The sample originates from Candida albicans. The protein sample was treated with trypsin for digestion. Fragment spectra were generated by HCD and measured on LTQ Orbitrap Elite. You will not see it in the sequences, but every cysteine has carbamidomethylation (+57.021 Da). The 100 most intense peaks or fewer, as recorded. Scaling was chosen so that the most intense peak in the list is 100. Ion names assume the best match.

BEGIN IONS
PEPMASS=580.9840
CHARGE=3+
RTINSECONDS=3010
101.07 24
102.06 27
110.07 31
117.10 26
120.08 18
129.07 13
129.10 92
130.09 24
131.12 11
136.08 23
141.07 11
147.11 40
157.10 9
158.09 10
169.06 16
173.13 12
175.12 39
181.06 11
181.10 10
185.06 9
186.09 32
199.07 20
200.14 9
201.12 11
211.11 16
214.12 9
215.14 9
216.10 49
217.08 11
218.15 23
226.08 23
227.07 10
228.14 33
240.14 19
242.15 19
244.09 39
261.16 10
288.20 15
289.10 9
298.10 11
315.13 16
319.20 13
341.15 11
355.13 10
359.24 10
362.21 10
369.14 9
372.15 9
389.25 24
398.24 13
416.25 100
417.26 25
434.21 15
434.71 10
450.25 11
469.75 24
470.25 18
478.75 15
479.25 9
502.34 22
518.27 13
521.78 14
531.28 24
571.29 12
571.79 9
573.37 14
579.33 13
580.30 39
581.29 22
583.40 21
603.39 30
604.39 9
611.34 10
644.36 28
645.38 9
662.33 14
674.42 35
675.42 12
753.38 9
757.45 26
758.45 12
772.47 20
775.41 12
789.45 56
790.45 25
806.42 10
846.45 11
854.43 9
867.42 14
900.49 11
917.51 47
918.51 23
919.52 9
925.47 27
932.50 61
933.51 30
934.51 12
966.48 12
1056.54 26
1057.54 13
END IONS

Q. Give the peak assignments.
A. [(102.06, "a1"), (110.07, "immonium H"), (129.10, "y1-H2O"), (130.09, "y1-NH3"), (136.08, "immonium Y"), (147.11, "y1"), (200.14, "y2-H2O"), (201.12, "y2-NH3"), (211.11, "b3^2"), (218.15, "y2"), (240.14, "b2-H2O"), (319.20, "y3"), (398.24, "y4-H2O"), (416.25, "y4"), (417.26, "y4 iso1"), (434.21, "b8-H2O^2"), (434.71, "b8-H2O^2 iso1"), (531.28, "y5"), (611.34, "y12^2"), (757.45, "y7"), (758.45, "y7 iso1"), (867.42, "b8-H2O"), (966.48, "b9-H2O")]

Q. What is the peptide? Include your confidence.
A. {"EKYVHGGNVLIDPTAK": 0.99}
Likely interfering peptide: VQCQATLALR [z=2] - y1 175.12, b2 228.14, y2 288.20, y3 359.24, y5 573.37, y7 772.47, y8 932.50